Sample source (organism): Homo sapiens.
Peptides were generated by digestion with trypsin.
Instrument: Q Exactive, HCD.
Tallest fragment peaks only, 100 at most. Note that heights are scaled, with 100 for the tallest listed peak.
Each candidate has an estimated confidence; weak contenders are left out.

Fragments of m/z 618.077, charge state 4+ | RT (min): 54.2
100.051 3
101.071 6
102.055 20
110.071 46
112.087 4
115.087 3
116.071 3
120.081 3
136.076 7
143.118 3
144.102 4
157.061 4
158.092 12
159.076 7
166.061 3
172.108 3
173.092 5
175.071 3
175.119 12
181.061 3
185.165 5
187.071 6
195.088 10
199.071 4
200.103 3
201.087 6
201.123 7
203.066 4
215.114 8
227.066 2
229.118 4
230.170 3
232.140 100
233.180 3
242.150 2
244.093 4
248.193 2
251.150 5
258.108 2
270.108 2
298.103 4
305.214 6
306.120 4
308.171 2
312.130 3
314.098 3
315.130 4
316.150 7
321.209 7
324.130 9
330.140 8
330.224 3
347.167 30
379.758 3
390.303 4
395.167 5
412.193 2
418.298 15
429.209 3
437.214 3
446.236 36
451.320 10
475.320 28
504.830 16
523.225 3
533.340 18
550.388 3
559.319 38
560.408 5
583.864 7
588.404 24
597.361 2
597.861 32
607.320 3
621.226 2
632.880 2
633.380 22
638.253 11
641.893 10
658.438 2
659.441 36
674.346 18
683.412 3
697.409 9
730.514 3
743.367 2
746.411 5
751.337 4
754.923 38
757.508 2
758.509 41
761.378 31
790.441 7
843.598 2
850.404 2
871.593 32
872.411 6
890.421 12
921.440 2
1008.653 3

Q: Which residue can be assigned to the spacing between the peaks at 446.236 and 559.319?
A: The distance between the peaks is 113.083, which fits the residue mass of leucine or isoleucine (L/I), 113.084.

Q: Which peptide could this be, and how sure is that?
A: {"[TMTpro]-LGIAVIHGEAQDAESDLVDGR": 0.99}

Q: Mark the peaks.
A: y1 at 175.119; y2 at 232.140; y3 at 347.167; y4 at 446.236; y5 at 559.319; y6 at 674.346; y7 at 761.378; y8 at 890.421; b1 at 418.298; b2 at 475.320; b3 at 588.404; b4 at 659.441; b5 at 758.509; b6 at 871.593; b7 at 1008.653; b7++ at 504.830; b8++ at 533.340; b9++ at 597.861; b10++ at 633.380; b11++ at 697.409; b12++ at 754.923; b13++ at 790.441; y1-NH3 at 158.092; y2-NH3 at 215.114; y3-NH3 at 330.140; y4-NH3 at 429.209; y7-H2O at 743.367; y8-H2O at 872.411; b12-NH3++ at 746.411; a1 at 390.303; a3 at 560.408; a5 at 730.514; a6 at 843.598; int. GE-CO at 159.076; int. AQ-CO at 172.108; int. EA-CO at 173.092; int. SD-CO at 175.071; int. GE at 187.071; int. HG at 195.088; int. AQ at 200.103; int. EA at 201.087; int. DL-CO at 201.123; int. SD at 203.066; int. DL at 229.118; int. GIA at 242.150; int. QD at 244.093; int. IH at 251.150; int. GEA at 258.108; int. HGE-H2O at 306.120; int. IHG at 308.171; int. AQD at 315.130; int. SDL at 316.150; int. HGE at 324.130; int. HGEA at 395.167; int. IHGE at 437.214; immonium Q at 101.071; immonium E at 102.055; immonium H at 110.071; immonium R-NH3 at 112.087; cleaved tag at 305.214

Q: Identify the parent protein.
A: Phosphoribosyl pyrophosphate synthase-associated protein 2 (PRPSAP2, O60256), residues 205 to 225.

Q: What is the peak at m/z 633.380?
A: The m/z 633.380 peak is b10++, meaning the first 10 residues (LGIAVIHGEA), charge 2+.

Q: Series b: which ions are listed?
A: b1, b2, b3, b4, b5, b6, b7, b8, b9, b10, b11, b12 and b13.

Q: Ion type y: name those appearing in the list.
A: y1, y2, y3, y4, y5, y6, y7 and y8.